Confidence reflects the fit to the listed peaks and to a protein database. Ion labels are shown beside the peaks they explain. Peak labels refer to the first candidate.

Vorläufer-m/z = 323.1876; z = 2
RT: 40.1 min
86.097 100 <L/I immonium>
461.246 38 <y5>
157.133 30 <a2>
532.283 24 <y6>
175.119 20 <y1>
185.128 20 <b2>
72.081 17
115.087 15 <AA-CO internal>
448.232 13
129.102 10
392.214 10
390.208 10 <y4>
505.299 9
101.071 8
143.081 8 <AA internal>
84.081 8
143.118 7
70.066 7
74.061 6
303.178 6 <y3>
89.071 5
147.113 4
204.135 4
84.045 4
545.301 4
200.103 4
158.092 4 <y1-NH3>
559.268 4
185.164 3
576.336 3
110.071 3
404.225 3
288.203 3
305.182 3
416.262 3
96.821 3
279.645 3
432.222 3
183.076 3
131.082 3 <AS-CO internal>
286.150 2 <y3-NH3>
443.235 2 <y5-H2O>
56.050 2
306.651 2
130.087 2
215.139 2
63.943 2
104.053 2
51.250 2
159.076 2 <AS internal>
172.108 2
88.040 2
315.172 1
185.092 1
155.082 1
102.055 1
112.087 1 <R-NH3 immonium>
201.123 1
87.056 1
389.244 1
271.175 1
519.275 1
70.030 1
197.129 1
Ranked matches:
1) LAASGAR (firm, 99%)
Modified residues: none | Theoretical neutral mass: 644.3606 Da | Explained intensity: 60% | Observed mass: 644.361 Da | Residues whose order the peaks leave open: G5-A6

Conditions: Recorded for this sample: organism: Synechococcus; treatment: uninfected. Digest: trypsin. Fragmentation was carried out by HCD, with Q Exactive as the instrument.